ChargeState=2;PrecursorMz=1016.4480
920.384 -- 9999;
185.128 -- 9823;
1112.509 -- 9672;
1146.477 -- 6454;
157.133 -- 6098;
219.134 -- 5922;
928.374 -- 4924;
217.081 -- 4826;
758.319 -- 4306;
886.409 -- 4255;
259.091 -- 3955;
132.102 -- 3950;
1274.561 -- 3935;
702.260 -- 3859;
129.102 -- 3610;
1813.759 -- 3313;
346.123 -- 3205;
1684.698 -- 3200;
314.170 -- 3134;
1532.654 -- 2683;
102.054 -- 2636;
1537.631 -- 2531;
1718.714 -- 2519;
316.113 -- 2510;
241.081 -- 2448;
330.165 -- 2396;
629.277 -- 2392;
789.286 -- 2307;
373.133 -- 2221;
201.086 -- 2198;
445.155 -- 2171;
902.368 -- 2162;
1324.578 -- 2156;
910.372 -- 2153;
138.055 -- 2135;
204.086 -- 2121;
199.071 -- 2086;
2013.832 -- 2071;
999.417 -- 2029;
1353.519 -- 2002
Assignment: LAEGEEEKPEPDGSSEESI
ID confidence: confident, 99%
Elemental formula: C83H130N20O39; Monoisotopic mass: 2030.8804 Da; Matched intensity: 76%; Stretches of unproven order: L1-A2, G4-E5, P9-E10, P11-D12, G13-E17
Explained peaks: y1 +I 132.102, y2 +S 219.134, y9 920.384, y11 +PE 1146.477, y12 +K 1274.561, y14 +EE 1532.654, y16 +GE 1718.714, b2 +LA 185.128, b3 +E 314.170, b6 +GEE 629.277, b7 +E 758.319, b8 +K 886.409, b10 +PE 1112.509, b12 +PD 1324.578, b17 1813.759, y3-H2O 330.165, y9-H2O 902.368, a2 157.133, SE-H2O internal 199.071, AE internal 201.086, SE internal 217.081, EE-H2O internal 241.081, EE internal 259.091, EGE internal 316.113, SEE internal 346.123, EGEE internal 445.155, E immonium 102.054

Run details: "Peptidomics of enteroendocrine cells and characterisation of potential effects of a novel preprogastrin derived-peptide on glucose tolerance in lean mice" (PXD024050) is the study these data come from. In terms of species, the sample is from Mus musculus. Protease: none. MS used: Q Exactive.